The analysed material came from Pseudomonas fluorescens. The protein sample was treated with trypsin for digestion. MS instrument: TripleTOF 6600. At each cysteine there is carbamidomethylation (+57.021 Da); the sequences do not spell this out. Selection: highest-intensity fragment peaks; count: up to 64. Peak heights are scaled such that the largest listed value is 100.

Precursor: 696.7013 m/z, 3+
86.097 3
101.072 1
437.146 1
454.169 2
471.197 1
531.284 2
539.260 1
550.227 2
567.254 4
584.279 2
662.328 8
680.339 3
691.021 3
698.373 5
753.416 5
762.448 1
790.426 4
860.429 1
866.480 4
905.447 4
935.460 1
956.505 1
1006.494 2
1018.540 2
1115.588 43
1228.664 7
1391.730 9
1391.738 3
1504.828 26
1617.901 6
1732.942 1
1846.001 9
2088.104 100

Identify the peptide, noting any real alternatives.
  GGQNNLLYLPLDKMIEGGR, probability 0.99

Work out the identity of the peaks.
86.097 -> imm. L/I, 101.072 -> imm. Q, 454.169 -> b5-NH3, 471.197 -> b5, 531.284 -> y5, 567.254 -> b6-NH3, 584.279 -> b6, 662.328 -> y6, 680.339 -> b7-NH3, 691.021 -> precursor-NH3+++, 790.426 -> y7, 860.429 -> b8, 866.480 -> y15++, 905.447 -> y8, 1018.540 -> y9, 1115.588 -> y10, 1228.664 -> y11, 1391.738 -> y12, 1504.828 -> y13, 1617.901 -> y14, 1846.001 -> y16, 2088.104 -> precursor

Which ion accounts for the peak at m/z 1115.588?
Ion: y10. m/z: 1115.588. Corresponds to the last 10 residues (PLDKMIEGGR), charge 1+.

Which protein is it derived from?
Protein HflK (BFW87_14155, A0A1T2YTS8), residues 338 to 356 (shared; other genes: 3).